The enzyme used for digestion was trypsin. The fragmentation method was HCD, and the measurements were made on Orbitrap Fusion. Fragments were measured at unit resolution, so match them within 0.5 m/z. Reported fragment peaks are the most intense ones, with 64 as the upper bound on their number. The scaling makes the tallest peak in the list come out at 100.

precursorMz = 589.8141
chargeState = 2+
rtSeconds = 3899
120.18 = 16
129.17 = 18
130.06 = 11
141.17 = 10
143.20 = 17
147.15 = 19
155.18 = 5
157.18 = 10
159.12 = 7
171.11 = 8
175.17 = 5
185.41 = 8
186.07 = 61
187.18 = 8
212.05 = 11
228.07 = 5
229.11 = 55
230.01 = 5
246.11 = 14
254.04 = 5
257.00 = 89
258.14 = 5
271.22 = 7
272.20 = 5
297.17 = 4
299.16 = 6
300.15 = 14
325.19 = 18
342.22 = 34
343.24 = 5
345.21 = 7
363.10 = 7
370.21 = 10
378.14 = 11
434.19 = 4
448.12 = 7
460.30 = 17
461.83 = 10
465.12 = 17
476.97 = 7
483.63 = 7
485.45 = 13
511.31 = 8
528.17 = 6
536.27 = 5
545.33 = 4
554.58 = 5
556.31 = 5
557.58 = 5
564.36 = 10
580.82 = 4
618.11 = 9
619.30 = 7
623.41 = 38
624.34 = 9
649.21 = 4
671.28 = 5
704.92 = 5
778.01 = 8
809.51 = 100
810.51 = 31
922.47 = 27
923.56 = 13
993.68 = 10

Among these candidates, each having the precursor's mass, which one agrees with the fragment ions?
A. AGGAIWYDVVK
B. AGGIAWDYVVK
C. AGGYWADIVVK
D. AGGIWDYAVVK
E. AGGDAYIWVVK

Final answer: A, AGGAIWYDVVK. Matched b and y ion counts: 15 for A, 13 for B, 7 for C, 9 for D and 7 for E.

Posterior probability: 0.99
Explained peaks: {"129.17": "b2 or y1-H2O", "147.15": "y1", "159.12": "imm(W)", "186.07": "b3", "229.11": "a4 or y2-NH3", "246.11": "y2", "257.00": "b4", "345.21": "y3", "370.21": "b5", "460.30": "y4", "461.83": "y7++", "556.31": "b6", "580.82": "precursor-H2O++", "623.41": "y5", "624.34": "y5 M+1", "809.51": "y6", "810.51": "y6 M+1", "922.47": "y7", "923.56": "y7 M+1", "993.68": "y8"}